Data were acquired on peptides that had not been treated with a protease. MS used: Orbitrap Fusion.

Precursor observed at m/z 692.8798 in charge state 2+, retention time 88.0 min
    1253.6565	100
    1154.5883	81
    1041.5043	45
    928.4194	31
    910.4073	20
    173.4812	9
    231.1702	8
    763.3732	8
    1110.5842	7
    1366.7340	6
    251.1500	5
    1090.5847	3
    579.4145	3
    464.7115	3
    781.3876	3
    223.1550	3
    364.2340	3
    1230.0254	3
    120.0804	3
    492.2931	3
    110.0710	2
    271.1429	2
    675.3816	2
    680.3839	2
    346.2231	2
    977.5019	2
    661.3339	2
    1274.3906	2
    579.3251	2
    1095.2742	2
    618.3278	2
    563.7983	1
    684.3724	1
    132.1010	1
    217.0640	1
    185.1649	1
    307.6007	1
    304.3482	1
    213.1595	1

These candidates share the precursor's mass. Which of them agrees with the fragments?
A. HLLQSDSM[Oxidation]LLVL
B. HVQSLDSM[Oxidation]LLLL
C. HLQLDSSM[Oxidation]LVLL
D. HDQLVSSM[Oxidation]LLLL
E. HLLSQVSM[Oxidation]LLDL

Candidate A: HLLQSDSM[Oxidation]LLVL. Matched fragment ions of the b and y series: 12 for A, 2 for B, 8 for C, 2 for D and 5 for E.

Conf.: very strong, 99%
Ions assigned: 110.07 is immonium H | 132.10 is y1 | 213.16 is y2-H2O | 223.16 is a2 | 231.17 is y2 | 251.15 is b2 | 346.22 is b3-H2O | 364.23 is b3 | 464.71 is b8++ | 492.29 is b4 | 579.33 is b5 | 618.33 is b11-H2O++ | 684.37 is precursor-NH3++ | 763.37 is b7-H2O | 781.39 is b7 | 910.41 is b8-H2O | 928.42 is b8 | 977.50 is b9-CH4SO | 1041.50 is b9 | 1090.58 is b10-CH4SO | 1154.59 is b10 | 1253.66 is b11